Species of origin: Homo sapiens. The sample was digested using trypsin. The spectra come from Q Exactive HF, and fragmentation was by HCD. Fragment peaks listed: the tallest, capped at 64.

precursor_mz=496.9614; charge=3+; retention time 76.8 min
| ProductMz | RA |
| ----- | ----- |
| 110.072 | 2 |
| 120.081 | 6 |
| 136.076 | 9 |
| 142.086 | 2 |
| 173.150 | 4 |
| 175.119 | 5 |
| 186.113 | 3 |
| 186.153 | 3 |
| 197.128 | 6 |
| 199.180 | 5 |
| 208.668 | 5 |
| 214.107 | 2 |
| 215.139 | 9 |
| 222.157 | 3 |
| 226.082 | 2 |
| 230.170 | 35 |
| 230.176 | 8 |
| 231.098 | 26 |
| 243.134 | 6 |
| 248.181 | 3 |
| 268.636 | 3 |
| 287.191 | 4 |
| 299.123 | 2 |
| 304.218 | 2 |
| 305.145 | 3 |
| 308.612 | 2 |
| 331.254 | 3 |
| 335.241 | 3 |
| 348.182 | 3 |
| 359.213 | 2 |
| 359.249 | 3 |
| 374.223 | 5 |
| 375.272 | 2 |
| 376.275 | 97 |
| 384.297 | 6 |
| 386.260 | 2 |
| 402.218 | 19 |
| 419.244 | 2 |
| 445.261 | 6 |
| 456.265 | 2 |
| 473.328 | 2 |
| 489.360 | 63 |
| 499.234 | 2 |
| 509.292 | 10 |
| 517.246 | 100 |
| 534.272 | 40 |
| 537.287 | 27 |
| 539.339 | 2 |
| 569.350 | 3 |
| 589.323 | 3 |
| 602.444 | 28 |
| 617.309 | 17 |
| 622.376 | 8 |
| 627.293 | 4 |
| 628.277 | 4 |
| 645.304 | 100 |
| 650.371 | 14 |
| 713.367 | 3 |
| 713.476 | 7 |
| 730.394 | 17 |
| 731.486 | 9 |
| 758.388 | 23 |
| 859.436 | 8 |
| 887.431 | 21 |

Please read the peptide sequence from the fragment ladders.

Precursor at m/z 496.9614 and 3+, hence neutral mass 1487.862 Da.

Here is the y series, read from the C-terminus and starting from water plus a proton (19.018):
y1 376.275: +357.257 = K(+229.16)
y2 489.360: +113.085 = L/I
y3 602.444: +113.084 = L/I
y4 731.486: +129.042 = E
From the last y ion up to MH+: 757.38 = a gap of unknown composition

b-ion ladder, read starting at the N-terminus, from a single proton (1.007):
b1 287.191: +286.184 = G with the terminal +229.16
b2 402.218: +115.027 = D
b3 517.246: +115.028 = D
b4 645.304: +128.058 = Q
b5 758.388: +113.084 = L/I
b6 887.431: +129.043 = E
MH+ minus water minus the last b ion: 583.43 = a gap of unknown composition

Spectrum assigned to [TMT6plex]-GDDQLELIK[TMT6plex] (calc. 1487.860 Da). Note that the steps do not separate L from I.

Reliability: 99%
Assignments: 376.275 -> y(1) | 489.360 -> y(2) | 602.444 -> y(3) | 731.486 -> y(4) | 287.191 -> b(1) | 402.218 -> b(2) | 517.246 -> b(3) | 645.304 -> b(4) | 758.388 -> b(5) | 887.431 -> b(6) | 359.249 -> y(1)-NH3 | 713.476 -> y(4)-H2O | 499.234 -> b(3)-H2O | 627.293 -> b(4)-H2O | 628.277 -> b(4)-NH3 | 374.223 -> a(2) | 617.309 -> a(4) | 730.394 -> a(5) | 859.436 -> a(6) | 215.139 -> int. LE-CO | 243.134 -> int. LE | 230.170 -> tag ion